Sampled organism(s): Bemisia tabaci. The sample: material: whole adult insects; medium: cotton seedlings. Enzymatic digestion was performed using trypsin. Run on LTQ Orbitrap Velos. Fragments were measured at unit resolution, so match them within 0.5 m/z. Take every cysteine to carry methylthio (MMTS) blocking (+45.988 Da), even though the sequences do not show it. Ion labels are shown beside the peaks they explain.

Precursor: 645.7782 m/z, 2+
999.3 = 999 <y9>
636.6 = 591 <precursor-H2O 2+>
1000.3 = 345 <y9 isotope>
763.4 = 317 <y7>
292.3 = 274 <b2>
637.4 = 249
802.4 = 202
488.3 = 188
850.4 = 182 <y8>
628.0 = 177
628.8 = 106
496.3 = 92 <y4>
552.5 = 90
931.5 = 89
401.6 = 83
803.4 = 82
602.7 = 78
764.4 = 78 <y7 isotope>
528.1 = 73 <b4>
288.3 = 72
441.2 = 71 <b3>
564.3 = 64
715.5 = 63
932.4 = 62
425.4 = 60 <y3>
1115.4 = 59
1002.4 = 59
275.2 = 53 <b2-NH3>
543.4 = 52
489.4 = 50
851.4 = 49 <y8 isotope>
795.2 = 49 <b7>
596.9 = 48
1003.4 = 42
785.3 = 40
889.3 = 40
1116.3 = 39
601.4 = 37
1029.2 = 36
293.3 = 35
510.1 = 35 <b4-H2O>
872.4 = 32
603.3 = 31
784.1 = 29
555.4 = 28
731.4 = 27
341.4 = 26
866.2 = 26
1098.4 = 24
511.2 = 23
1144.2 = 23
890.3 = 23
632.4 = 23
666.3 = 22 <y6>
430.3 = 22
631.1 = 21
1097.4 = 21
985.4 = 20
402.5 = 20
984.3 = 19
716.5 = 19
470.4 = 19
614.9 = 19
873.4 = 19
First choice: YQCSPGLAYDK - confident, 99%
PTMs: only the fixed ones; Monoisotopic mass: 1289.5420 Da; Error: -0.2 ppm; Share of listed intensity explained: 55%; Backbone bonds with an ion: 6 of 10; Species: Bemisia tabaci; Precursor neutral mass: 1289.542 Da; Stretches of unproven order: Y1-Q2, G6-L7, Y9-K11